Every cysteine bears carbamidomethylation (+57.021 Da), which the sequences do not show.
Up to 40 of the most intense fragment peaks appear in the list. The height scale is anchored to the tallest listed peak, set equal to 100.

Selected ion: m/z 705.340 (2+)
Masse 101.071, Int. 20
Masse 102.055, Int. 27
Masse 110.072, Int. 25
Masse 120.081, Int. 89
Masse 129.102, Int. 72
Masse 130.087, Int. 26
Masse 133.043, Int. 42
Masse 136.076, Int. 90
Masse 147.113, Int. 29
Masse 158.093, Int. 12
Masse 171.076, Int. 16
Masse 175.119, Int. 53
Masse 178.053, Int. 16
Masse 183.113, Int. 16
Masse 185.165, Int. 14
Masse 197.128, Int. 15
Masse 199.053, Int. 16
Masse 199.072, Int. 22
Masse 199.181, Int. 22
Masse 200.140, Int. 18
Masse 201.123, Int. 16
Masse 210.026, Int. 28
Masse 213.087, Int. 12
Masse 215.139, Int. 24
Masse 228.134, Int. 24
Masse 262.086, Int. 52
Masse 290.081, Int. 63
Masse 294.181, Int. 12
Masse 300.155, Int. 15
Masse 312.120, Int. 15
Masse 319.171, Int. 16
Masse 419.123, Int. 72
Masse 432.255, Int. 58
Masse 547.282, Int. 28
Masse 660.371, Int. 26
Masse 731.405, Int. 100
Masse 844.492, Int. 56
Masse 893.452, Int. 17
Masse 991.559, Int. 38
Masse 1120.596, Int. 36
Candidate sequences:
* CEEFIAIDISGR (99%)
Modified residues: only the fixed ones; Matched intensity: 61%; Bond coverage: 9 of 11; From protein: Hydrocephalus-inducing protein homolog (HYDIN, Q4G0P3); Order not fixed by the main ion series: C1-E2, S10-G11
Peak assignments:
102.055  Imm-E
120.081  Imm-F
133.043  a1
158.093  y1-NH3
175.119  y1
183.113  int IS-H2O
201.123  int IS
262.086  a2
290.081  b2
300.155  int AID
319.171  y3
419.123  b3
432.255  y4
547.282  y5
660.371  y6
731.405  y7
844.492  y8
991.559  y9
1120.596  y10

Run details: Sample organism: Homo sapiens. Sample details: material: ejaculated spermatozoa. Protein cleavage by trypsin. Precursor fragmentation: HCD.